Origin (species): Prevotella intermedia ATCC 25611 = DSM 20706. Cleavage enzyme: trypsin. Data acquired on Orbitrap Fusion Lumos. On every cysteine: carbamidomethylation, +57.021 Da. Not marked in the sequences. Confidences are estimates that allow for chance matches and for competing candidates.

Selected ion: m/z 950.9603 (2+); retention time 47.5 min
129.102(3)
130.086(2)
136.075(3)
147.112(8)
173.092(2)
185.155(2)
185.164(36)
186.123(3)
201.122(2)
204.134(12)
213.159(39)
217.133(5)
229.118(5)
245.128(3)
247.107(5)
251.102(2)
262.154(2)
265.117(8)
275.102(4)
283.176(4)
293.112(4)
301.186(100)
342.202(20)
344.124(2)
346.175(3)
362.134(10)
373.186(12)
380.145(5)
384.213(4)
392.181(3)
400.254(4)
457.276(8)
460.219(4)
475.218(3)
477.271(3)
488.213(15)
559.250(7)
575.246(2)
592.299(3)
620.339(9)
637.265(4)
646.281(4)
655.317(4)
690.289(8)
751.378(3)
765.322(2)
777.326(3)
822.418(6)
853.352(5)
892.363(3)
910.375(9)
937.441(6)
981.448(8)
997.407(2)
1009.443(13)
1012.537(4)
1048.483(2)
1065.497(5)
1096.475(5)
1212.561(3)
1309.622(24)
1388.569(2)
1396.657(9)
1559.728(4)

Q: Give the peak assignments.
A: 129.102 (y1-H2O), 130.086 (y1-NH3), 136.075 (immonium Y), 147.112 (y1), 185.164 (a2), 186.123 (y2-H2O), 201.122 (internal VE-CO), 204.134 (y2), 213.159 (b2), 217.133 (internal PF-CO), 229.118 (internal VE), 245.128 (internal PF), 251.102 (internal YS), 265.117 (internal EY-CO), 275.102 (internal EY-H2O), 283.176 (y3-H2O), 293.112 (internal EY), 301.186 (y3), 342.202 (b3), 362.134 (internal EYS-H2O), 373.186 (internal PFQ), 380.145 (internal EYS), 392.181 (internal VEY), 400.254 (y4), 457.276 (y5), 460.219 (y9-H2O^2+), 488.213 (internal PFQD), 559.250 (internal PFQDA), 592.299 (b5), 620.339 (y6), 655.317 (y12^2+), 690.289 (internal PFQDAM), 751.378 (y7), 822.418 (y8), 937.441 (y9), 1048.483 (y10-NH3), 1065.497 (y10), 1212.561 (y11), 1309.622 (y12), 1396.657 (y13), 1559.728 (y14)

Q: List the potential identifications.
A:
  LVEYSPFQDAMYGVPGK	almost certain